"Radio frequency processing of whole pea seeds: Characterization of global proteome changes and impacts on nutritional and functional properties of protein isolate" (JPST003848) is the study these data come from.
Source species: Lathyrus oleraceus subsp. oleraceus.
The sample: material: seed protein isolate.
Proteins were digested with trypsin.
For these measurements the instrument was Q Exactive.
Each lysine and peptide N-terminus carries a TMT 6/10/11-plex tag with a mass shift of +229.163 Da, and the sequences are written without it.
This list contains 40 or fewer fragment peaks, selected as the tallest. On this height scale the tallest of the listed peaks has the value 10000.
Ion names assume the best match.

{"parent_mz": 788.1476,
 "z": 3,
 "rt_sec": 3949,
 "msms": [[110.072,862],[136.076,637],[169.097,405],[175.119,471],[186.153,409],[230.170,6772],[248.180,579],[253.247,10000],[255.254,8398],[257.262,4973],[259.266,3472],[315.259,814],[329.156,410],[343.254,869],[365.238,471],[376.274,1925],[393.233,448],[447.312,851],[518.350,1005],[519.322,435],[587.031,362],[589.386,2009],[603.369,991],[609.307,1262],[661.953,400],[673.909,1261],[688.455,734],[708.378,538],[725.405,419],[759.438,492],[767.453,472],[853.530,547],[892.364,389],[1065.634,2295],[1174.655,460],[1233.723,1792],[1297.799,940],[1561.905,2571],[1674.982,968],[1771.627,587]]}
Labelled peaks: 136.076: Imm-Y; 230.170: cleaved tag; 365.238: a(1); 376.274: y(1); 393.233: b(1); 447.312: y(2); 518.350: y(3); 589.386: y(4); 609.307: b(3); 673.909: b(8)^2; 688.455: y(5); 708.378: b(4); 1065.634: b(5); 1233.723: b(7); 1297.799: y(11); 1561.905: b(10); 1674.982: b(11)
Top hit: YSEVKPALTNLVAAAK (confidence 0.99)
PTMs: only the fixed ones; Chemical formula: C100[13C]12H187N22[15N]3O29; Error: -1.3 ppm; Intensity explained: 42%; Cleavages seen: 12 of 15; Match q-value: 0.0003; Source protein: 5-methyltetrahydropteroyltriglutamate--homocysteine S-methyltransferase (KIW84_032937, A0A068LJH6); Organism: Pisum sativum; Order not shown by the fragments: S2-E3, P6-A7, T9-N10